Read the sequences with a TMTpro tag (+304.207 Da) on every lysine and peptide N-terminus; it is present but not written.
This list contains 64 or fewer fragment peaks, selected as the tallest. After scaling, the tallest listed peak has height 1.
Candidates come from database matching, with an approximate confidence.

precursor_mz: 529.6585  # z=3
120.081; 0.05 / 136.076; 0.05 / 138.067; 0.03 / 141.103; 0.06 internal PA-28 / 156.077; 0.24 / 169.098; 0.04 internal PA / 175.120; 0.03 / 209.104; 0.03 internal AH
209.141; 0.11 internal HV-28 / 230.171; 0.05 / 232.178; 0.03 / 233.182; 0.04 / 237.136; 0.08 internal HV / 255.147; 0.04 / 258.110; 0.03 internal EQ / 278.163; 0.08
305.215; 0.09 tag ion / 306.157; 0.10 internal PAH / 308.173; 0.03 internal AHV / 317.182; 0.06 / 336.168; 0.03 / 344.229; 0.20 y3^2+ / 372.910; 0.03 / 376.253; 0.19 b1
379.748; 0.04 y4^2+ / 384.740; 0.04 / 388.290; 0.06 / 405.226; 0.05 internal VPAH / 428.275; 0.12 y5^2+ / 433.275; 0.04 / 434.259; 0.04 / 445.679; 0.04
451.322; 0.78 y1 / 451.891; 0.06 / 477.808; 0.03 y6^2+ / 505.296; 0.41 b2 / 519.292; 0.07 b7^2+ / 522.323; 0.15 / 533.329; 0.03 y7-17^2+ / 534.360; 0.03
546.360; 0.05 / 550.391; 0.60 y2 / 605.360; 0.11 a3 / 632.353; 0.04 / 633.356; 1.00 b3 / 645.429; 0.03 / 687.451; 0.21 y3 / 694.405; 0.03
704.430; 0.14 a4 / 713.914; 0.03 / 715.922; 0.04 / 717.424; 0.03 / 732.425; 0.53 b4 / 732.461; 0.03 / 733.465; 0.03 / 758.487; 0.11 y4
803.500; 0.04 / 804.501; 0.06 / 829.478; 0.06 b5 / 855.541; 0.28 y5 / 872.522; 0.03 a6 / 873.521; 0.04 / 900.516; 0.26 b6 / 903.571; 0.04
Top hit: AEQVPAHVK 0.99
Calculated monoisotopic mass: 1585.9437 Da
Precursor mass error: +6.3 ppm
Intensity explained: 77%
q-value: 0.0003
Observed mass: 1585.954 Da

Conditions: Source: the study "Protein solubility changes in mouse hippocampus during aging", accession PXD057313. Organism: Mus musculus. Recorded for this sample: run type: fraction series; material: hippocampus; fraction: 40. Protease used: trypsin. Fragmentation by HCD; spectra measured on Orbitrap Exploris 480.